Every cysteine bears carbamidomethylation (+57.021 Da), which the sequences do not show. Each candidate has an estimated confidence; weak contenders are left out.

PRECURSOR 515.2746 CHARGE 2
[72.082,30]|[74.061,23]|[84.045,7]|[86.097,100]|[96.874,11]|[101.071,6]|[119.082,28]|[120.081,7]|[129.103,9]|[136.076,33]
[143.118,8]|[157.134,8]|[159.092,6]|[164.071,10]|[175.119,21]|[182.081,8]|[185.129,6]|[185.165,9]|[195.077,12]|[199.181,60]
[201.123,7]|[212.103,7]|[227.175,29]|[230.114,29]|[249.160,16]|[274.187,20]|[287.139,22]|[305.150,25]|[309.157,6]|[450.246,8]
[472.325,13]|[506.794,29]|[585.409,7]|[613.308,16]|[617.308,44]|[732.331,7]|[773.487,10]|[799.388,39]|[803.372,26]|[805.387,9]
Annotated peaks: imm(V) (72.082); imm(L/I) (86.097); int(LA-CO) (157.134); y1 (175.119); int(LA) (185.129); a2 (199.181); b2 (227.175); y2 (274.187); y5(2+) (309.157); y5 (617.308); y6 (732.331); y7 (803.372)
Sequences that fit:
* LLADPMDVR, firm, 99%
Modifications: none
Elemental formula: C44H76N12O14S
Precursor error: +2.1 ppm
Matched intensity: 46%
Bonds covered: 5 of 8
Order not shown by the fragments: P5-D7

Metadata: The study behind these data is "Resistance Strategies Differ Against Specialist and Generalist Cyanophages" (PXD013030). Digested with trypsin. MS2 spectra: HCD, acquired on Q Exactive.